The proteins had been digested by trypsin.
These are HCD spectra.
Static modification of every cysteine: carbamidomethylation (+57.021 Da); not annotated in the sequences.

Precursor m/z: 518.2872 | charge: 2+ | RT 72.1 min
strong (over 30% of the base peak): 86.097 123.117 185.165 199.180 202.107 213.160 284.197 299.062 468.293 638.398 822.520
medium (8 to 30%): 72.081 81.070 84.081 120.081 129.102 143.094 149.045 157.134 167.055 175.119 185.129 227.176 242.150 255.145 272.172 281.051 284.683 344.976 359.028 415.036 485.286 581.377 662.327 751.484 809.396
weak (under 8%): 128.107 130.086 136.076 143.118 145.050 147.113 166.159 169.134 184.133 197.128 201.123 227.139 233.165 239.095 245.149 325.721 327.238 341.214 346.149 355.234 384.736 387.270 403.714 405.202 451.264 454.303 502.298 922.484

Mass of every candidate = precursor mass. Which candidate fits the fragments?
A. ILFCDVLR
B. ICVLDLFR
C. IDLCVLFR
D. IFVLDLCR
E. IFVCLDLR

Candidate A.

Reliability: 99%
Fragment ions:
| m/z | ion |
|---|---|
| 72.081 | immonium V |
| 86.097 | immonium L/I |
| 120.081 | immonium F |
| 175.119 | y1 |
| 199.180 | a2 |
| 227.176 | b2 |
| 387.270 | y3 |
| 405.202 | y6^2+ |
| 502.298 | y4 |
| 662.327 | y5 |
| 809.396 | y6 |
| 922.484 | y7 |
Probably mixed in: VIALGLPVPR (2+), giving b2 213.160, y2 272.172, b3 284.197, b5 454.303, y4 468.293, y5 581.377, y6 638.398, y7 751.484, y8 822.520